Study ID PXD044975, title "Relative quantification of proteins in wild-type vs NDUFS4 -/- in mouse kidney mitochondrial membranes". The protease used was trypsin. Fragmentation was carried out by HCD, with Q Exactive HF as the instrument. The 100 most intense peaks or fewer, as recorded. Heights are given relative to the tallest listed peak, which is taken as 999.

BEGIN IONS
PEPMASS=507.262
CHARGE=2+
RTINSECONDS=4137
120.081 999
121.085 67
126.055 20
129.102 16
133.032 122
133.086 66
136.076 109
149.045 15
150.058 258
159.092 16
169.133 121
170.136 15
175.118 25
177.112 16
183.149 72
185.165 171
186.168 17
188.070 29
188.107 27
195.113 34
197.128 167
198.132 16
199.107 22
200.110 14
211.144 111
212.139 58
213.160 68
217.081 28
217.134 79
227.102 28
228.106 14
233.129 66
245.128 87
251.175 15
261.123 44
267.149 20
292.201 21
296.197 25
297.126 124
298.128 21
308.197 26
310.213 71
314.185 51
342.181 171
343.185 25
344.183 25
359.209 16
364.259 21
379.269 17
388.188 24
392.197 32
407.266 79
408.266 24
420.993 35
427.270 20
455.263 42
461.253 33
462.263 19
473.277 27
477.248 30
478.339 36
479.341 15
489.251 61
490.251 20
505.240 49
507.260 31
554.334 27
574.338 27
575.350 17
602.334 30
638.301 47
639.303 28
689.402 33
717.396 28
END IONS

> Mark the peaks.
{"120.081": "F immonium", "121.085": "F immonium+i", "136.076": "Y immonium", "150.058": "y1", "185.165": "a2", "186.168": "a2+i", "195.113": "int. PP", "213.160": "b2", "217.134": "int. PF-CO", "233.129": "int. YP-CO", "245.128": "int. PF", "261.123": "int. YP", "297.126": "y2", "298.128": "y2+i", "342.181": "int. PPF", "343.185": "int. PPF+i", "392.197": "int. PFF", "455.263": "b4-H2O", "473.277": "b4", "489.251": "int. PPFF", "490.251": "int. PPFF+i", "507.260": "prec(2+)", "638.301": "y5", "639.303": "y5+i", "689.402": "a6", "717.396": "b6"}

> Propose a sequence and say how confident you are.
1) LVYPPFFM - 95%

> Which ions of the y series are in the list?
y1, y2 and y5.

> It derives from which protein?
MICOS complex subunit Mic26 (Apoo, Q9DCZ4), residues 136 to 143.

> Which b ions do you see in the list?
b2, b4 and b6.